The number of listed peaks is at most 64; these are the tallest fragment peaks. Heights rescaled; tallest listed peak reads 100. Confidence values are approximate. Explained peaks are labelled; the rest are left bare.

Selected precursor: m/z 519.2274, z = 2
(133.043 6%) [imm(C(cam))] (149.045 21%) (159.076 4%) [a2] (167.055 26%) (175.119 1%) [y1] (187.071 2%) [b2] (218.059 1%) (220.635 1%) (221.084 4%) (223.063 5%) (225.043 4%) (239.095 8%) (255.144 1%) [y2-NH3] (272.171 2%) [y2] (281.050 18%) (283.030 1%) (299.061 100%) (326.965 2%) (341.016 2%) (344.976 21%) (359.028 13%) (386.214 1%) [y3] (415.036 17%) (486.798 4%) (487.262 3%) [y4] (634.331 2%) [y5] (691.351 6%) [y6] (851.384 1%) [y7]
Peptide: DAC[Carbamidomethyl]GFTNPR
Conf.: strong
Precursor error: +0.6 ppm; Intensity explained: 11%; Protein: Iron-containing alcohol dehydrogenase (DQK91_21595, A0A6P1Z9T4); Organism: Oceanidesulfovibrio marinus; Stretches of unproven order: D1-A2

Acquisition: The sample material stems from Oceanidesulfovibrio marinus. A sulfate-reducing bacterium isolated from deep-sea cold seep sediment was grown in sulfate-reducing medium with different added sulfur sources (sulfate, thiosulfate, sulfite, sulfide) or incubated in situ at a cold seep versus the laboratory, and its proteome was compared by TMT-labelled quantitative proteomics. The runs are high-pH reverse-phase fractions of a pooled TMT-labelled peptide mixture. Recorded for this sample: run type: fraction series; strain: CS1; material: cells. The digesting enzyme was trypsin. Acquisition details: instrument Q Exactive Plus, fragmentation HCD.